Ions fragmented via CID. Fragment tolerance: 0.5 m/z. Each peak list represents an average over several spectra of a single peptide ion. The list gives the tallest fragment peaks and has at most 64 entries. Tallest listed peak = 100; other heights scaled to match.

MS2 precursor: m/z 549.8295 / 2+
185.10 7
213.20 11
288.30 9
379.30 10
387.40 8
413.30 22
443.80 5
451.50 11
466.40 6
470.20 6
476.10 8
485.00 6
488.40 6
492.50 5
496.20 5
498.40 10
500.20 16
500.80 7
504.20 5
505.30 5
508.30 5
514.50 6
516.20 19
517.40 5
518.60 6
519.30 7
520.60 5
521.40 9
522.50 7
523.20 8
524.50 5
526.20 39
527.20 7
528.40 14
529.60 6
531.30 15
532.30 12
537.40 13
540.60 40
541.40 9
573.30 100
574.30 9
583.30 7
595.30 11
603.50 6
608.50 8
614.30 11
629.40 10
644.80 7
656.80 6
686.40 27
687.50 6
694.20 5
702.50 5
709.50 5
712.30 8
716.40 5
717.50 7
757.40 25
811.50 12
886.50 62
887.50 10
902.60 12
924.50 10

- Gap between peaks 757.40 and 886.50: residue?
  The peaks are 129.10 apart, matching glutamate (E) with residue mass 129.04.

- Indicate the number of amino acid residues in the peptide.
  The peptide is 10 residues long.

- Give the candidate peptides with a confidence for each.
  1) VIEAIGEVLR: 99%

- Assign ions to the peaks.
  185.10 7 a2
213.20 11 b2
288.30 9 y2
379.30 10 y7^2+
387.40 8 none
413.30 22 b4
443.80 5 y8^2+
451.50 11 none
466.40 6 none
470.20 6 none
476.10 8 none
485.00 6 none
488.40 6 none
492.50 5 none
496.20 5 none
498.40 10 none
500.20 16 y9^2+
500.80 7 none
504.20 5 none
505.30 5 none
508.30 5 b5-H2O
514.50 6 none
516.20 19 y4
517.40 5 none
518.60 6 none
519.30 7 none
520.60 5 none
521.40 9 none
522.50 7 none
523.20 8 none
524.50 5 none
526.20 39 b5
527.20 7 b5 13C
528.40 14 none
529.60 6 none
531.30 15 none
532.30 12 none
537.40 13 none
540.60 40 precursor-H2O^2+
541.40 9 none
573.30 100 y5
574.30 9 y5 13C
583.30 7 b6
595.30 11 none
603.50 6 none
608.50 8 none
614.30 11 none
629.40 10 none
644.80 7 none
656.80 6 none
686.40 27 y6
687.50 6 y6 13C
694.20 5 none
702.50 5 none
709.50 5 none
712.30 8 b7
716.40 5 none
717.50 7 none
757.40 25 y7
811.50 12 b8
886.50 62 y8
887.50 10 y8 13C
902.60 12 none
924.50 10 b9

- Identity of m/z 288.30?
  For m/z 288.30, the assignment is y2: the last 2 residues (LR), charge 1+.

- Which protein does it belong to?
  Uncharacterized protein C2A9.02 (SPBC2A9.02, Q9Y7K4), residues 90 to 99.

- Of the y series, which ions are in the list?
  y2, y4, y5, y6, y7, y8 and y9.

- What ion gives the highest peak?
  It is y5 at m/z 573.30: the last 5 residues (GEVLR), charge 1+.